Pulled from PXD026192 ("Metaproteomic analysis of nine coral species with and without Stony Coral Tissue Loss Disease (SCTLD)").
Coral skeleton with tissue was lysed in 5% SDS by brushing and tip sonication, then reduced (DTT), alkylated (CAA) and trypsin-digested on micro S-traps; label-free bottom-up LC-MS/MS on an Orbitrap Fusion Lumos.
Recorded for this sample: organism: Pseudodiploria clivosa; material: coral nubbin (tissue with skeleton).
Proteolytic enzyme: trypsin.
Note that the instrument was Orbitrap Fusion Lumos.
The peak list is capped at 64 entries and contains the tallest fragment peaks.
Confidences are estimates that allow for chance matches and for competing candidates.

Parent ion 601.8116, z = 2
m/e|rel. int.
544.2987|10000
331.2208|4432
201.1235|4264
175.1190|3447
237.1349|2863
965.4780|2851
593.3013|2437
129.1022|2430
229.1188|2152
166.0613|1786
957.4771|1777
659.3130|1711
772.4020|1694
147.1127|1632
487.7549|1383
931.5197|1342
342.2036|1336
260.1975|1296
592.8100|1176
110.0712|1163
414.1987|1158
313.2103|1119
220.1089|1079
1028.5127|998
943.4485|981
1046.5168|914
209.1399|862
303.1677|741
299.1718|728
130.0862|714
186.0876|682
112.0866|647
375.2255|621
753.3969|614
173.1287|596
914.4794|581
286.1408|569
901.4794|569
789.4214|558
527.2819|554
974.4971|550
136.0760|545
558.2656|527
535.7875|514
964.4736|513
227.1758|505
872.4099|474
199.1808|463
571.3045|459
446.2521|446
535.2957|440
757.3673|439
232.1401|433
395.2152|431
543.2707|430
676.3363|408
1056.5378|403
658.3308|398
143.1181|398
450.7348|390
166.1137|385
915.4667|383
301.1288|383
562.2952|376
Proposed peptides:
1) DLGQLTEDRR, probability 0.99
Modified residues: none
Precursor mass error: +2.9 ppm
Explained intensity: 60%
Backbone bonds with an ion: 8 of 9
Precursor neutral mass: 1201.609 Da
Order taken from the database: T6-E7
Assigned peaks: {"112.0866": "imm R-NH3", "175.1190": "y1", "186.0876": "internal GQ", "201.1235": "a2", "229.1188": "b2", "286.1408": "b3", "299.1718": "internal LGQ", "313.2103": "y2-H2O", "331.2208": "y2", "395.2152": "y6²⁺", "414.1987": "b4", "446.2521": "y3", "450.7348": "y7-NH3²⁺", "487.7549": "y8²⁺", "527.2819": "b5", "535.2957": "y9-H2O²⁺", "535.7875": "y9-NH3²⁺", "544.2987": "y9²⁺", "558.2656": "y4-NH3", "592.8100": "precursor-H2O²⁺", "593.3013": "precursor-NH3²⁺", "658.3308": "y5-H2O", "659.3130": "y5-NH3", "676.3363": "y5", "757.3673": "b7", "772.4020": "y6-NH3", "789.4214": "y6", "872.4099": "b8", "957.4771": "y8-NH3", "974.4971": "y8", "1028.5127": "b9"}